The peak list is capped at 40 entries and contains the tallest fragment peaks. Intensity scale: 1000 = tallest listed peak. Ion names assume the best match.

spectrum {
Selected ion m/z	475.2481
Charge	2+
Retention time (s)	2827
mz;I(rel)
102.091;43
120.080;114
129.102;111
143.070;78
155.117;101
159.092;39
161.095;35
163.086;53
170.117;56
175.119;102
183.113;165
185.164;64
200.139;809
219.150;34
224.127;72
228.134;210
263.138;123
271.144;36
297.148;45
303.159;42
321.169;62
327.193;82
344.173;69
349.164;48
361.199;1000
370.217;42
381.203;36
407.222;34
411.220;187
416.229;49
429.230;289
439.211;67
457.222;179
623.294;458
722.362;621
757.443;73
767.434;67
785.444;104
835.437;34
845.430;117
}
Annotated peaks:
| m/z | ion |
|---|---|
| 175.119 | y1 +R |
| 361.199 | y2 +W |
| 623.294 | y4 +FD |
| 722.362 | y5 +V |
| 228.134 | b2 +NL |
| 344.173 | y2-NH3 |
| 200.139 | a2 |
| 120.080 | imm(F) |
| 159.092 | imm(W) |
Peptide call: NLVFDWR 98%
Mods: none
Monoisotopic mass: 948.4818 Da
Precursor mass error: -0.1 ppm
Bond coverage: 4 of 6
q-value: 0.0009
Stretches of unproven order: N1-L2, F4-D5

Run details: The protease here was trypsin.